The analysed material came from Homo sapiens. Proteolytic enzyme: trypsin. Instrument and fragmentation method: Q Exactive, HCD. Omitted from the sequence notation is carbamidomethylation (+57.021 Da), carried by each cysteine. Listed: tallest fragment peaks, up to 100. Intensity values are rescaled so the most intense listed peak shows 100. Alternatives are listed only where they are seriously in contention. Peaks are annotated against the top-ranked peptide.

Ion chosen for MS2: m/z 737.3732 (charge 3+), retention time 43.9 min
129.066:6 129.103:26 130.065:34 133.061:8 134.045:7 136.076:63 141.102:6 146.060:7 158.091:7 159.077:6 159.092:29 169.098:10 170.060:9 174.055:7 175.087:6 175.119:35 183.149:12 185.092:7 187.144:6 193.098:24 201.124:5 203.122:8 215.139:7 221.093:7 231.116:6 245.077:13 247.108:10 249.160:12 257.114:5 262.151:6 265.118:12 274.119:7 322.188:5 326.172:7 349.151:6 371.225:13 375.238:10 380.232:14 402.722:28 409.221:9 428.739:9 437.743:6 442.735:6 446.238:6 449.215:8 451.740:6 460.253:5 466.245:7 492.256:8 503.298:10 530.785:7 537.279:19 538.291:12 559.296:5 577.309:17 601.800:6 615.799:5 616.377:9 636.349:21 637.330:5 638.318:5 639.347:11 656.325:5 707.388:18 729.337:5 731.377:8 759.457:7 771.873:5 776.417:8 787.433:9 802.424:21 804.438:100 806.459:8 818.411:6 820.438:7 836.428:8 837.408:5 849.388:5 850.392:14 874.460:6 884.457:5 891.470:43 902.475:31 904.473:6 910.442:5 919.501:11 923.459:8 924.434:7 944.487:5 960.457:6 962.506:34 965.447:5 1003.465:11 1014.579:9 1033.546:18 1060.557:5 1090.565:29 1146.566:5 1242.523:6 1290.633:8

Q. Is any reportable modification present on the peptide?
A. The answer is yes: dioxidation on W8.

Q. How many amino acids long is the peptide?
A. Length: 19 residues.

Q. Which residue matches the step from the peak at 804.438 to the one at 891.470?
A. The match is serine (S): gap 87.032, residue mass 87.032.

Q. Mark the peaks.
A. [(129.066, "int. GA"), (136.076, "immonium Y"), (141.102, "int. PA-28"), (158.091, "y(1)-17"), (159.077, "int. AS"), (159.092, "immonium W"), (169.098, "int. PA"), (175.119, "y(1)"), (185.092, "int. SP"), (265.118, "a(2)"), (322.188, "y(2)"), (326.172, "int. PID"), (402.722, "y(7)^2+"), (409.221, "y(3)"), (442.735, "b(7)-18^2+"), (446.238, "y(8)^2+"), (449.215, "b(3)"), (451.740, "b(7)^2+"), (537.279, "y(4)"), (559.296, "b(4)-18"), (577.309, "b(4)"), (615.799, "b(10)-18^2+"), (636.349, "y(5)"), (707.388, "y(6)"), (804.438, "y(7)"), (884.457, "b(7)-18"), (891.470, "y(8)"), (902.475, "b(7)"), (962.506, "y(9)"), (1033.546, "y(10)"), (1090.565, "y(11)"), (1290.633, "y(12)-18")]

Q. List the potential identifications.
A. EYRKPIDW[Dioxidation]GAASPAVQSFR 90%

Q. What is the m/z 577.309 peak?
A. The ion at m/z 577.309 is b(4), corresponding to the first 4 residues (EYRK), charge 1+.

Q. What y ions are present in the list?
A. y1, y2, y3, y4, y5, y6, y7, y8, y9, y10 and y11.